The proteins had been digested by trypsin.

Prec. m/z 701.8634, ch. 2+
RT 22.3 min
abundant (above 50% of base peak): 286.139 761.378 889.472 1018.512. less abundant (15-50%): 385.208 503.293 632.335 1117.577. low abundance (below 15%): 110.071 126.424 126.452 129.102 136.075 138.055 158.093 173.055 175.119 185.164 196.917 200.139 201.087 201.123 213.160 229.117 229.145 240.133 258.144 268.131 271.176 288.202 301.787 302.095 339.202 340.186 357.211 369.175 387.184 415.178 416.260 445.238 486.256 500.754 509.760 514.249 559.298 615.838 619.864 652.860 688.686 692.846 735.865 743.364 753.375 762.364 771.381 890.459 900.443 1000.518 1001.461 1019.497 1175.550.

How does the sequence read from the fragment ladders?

A precursor at m/z 701.8634 with charge 2+ means a neutral mass of 1401.712 Da.

For the y series, read from the C-terminus and start from water plus a proton (19.018):
y1 175.119: +156.101 = R
y2 288.202: +113.083 = L/I
y3 416.260: +128.058 = Q
y4 503.293: +87.033 = S
y5 632.335: +129.042 = E
y6 761.378: +129.043 = E
y7 889.472: +128.094 = K
y8 1018.512: +129.040 = E
y9 1117.577: +99.065 = V
Last y -> MH+ (whole peptide): 285.14 = a gap (could be E + R, or V + W, in either order)

b ions, from the N-terminus, starting at a proton (1.007):
b2 173.055: +172.048 = a gap (could be D + G, in either order)
b3 286.139: +113.084 = L/I
b4 385.208: +99.069 = V
b5 514.249: +129.041 = E
b7 771.381: +257.132 = a gap (could be A + W, or E + K, or R + T, in either order)

Sequence with mass gaps: [172.048]LVEKEESQLR. Leu and Ile weigh the same, so both are written L.

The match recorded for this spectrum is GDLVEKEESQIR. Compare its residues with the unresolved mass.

172.048 = GD (calculated 172.048)
Peptide mass: 1401.710 Da (calculated).

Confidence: 0.99
Ions assigned:
- y1-NH3, 158.093
- b2, 173.055
- y1, 175.119
- internal LV-CO, 185.164
- internal DL-CO, 201.123
- internal LV, 213.160
- internal DL, 229.117
- a3, 258.144
- b3-H2O, 268.131
- y2-NH3, 271.176
- b3, 286.139
- y2, 288.202
- a4, 357.211
- internal EKE-H2O, 369.175
- b4, 385.208
- internal EKE, 387.184
- y3, 416.260
- y7++, 445.238
- a5, 486.256
- y8-H2O++, 500.754
- y4, 503.293
- y8++, 509.760
- b5, 514.249
- y9++, 559.298
- y10++, 615.838
- y5, 632.335
- y6-H2O, 743.364
- b7-H2O, 753.375
- y6, 761.378
- b7, 771.381
- y7, 889.472
- y8, 1018.512
- y9, 1117.577